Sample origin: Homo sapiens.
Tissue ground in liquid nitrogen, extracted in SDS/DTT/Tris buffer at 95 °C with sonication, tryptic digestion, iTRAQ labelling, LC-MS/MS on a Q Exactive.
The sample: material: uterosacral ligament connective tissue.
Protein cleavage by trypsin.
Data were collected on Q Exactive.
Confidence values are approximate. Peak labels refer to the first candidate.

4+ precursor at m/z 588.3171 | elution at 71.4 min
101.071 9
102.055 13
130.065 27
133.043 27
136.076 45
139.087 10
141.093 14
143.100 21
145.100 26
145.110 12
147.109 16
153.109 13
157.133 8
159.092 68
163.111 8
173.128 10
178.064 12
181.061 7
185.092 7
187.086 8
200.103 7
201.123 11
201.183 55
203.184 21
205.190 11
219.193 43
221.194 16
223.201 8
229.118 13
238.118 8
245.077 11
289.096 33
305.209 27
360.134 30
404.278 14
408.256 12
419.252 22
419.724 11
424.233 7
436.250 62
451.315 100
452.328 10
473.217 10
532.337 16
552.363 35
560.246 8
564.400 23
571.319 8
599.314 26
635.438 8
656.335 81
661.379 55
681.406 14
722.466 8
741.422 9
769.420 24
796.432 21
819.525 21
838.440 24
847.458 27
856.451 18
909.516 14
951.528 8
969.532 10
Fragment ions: 101.071 is imm Q, 102.055 is imm E, 133.043 is imm C(cam), 136.076 is imm Y, 305.209 is whole tag, 360.134 is internal-C[Carbamidomethyl]QA, 408.256 is a1, 436.250 is b1, 451.315 is y1, 473.217 is internal-LC[Carbamidomethyl]QA, 552.363 is y2, 571.319 is a2, 599.314 is b2, 656.335 is b3, 681.406 is y3, 741.422 is a4, 769.420 is b4, 796.432 is y4, 838.440 is b5-18, 856.451 is b5, 909.516 is y5, 951.528 is b6-18, 969.532 is b6
ID: [iTRAQ8plex]-MYGISLC[Carbamidomethyl]QAILDETK[iTRAQ8plex]
Confidence: confident
Formula: C89[13C]14H172N24[15N]2O31S2
Intensity explained: 46%
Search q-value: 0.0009
Order not fixed by the main ion series: C7-I10
Probably co-isolated: [iTRAQ8plex]-NLEWIAGGTWTPSALK[iTRAQ8plex], charge 4, m/z 588.83; its peaks: 532.337 is b2, 564.400 is y2, 635.438 is y3, 661.379 is b3, 722.466 is y4, 819.525 is y5, 847.458 is b4